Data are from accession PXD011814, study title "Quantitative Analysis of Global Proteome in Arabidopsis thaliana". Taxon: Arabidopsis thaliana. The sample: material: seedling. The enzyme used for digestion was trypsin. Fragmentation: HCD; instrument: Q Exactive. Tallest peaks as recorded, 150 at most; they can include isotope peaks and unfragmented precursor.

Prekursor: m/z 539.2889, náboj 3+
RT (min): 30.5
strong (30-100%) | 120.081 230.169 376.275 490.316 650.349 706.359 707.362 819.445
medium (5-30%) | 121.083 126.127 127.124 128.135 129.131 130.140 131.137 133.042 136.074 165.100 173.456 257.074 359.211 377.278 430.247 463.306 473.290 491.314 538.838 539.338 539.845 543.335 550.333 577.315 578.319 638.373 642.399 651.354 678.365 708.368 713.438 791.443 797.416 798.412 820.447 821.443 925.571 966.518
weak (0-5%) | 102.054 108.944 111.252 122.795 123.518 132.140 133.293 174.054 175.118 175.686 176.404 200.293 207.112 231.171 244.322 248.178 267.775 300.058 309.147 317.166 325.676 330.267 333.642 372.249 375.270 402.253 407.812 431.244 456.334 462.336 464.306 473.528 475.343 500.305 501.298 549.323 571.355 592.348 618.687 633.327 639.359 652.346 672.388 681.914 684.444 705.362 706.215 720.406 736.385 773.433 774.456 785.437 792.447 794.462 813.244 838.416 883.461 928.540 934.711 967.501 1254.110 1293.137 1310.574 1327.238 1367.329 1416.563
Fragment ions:
- y1, 376.275
- y2, 490.316
- y3, 650.349
- y3++, 325.676
- y4, 797.416
- b1, 359.211
- b2, 430.247
- b3, 577.315
- b4, 706.359
- b5, 819.445
- b6, 966.518
- y2-NH3, 473.290
- y3-NH3, 633.327
- y3-NH3++, 317.166
- a2, 402.253
- a3, 549.323
- a4, 678.365
- a5, 791.443
- imm. E, 102.054
- imm. F, 120.081
- imm. C(cam), 133.042
- intact tag, 230.169
- reporter ion, 126.127
- reporter ion, 127.124
- reporter ion, 128.135
- reporter ion, 129.131
- reporter ion, 130.140
- reporter ion, 131.137
- imm. F iso1, 121.083
- reporter ion iso1, 132.140
- intact tag iso1, 231.171
- y1 iso1, 377.278
- b3 iso1, 578.319
- y3 iso1, 651.354
- b4 iso1, 707.362
- b4 iso2, 708.368
- a5 iso1, 792.447
- y4 iso1, 798.412
- b5 iso1, 820.447
- b5 iso2, 821.443
Putative IDs:
1) (tmt)-EAFEIFC(cam)NK(tmt) | confident, 99%
Calculated mass: 1614.8482 Da | Mass error: -2.0 ppm | Bond coverage: 8 of 8 | Measured neutral mass: 1614.845 Da